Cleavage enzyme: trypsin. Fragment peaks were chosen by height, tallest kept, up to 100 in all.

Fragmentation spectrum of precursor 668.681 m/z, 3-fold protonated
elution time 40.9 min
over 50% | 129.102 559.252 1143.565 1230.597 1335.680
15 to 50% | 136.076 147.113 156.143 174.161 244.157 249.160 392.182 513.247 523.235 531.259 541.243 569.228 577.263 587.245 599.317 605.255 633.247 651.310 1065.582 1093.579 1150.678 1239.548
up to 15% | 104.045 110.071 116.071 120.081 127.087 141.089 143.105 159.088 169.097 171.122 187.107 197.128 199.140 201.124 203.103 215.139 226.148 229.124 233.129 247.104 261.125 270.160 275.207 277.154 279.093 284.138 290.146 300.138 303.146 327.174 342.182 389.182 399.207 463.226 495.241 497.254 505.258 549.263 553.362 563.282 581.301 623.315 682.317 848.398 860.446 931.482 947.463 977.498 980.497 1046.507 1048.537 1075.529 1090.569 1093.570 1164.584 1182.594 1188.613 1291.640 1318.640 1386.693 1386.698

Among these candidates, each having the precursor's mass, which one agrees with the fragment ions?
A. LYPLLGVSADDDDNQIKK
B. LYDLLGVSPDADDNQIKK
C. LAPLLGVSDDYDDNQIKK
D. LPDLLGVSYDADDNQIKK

The answer is B, LYDLLGVSPDADDNQIKK.

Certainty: 99%
Fragment assignments: {"y(1)-H2O": 129.102, "imm(Y)": 136.076, "y(1)": 147.113, "a(2)": 249.160, "y(2)": 275.207, "b(2)": 277.154, "b(3)": 392.182, "y(10)-H2O(2+)": 563.282, "y(7)": 860.446, "y(8)": 931.482, "y(9)": 1046.507, "y(10)": 1143.565, "y(11)": 1230.597, "y(13)": 1386.693}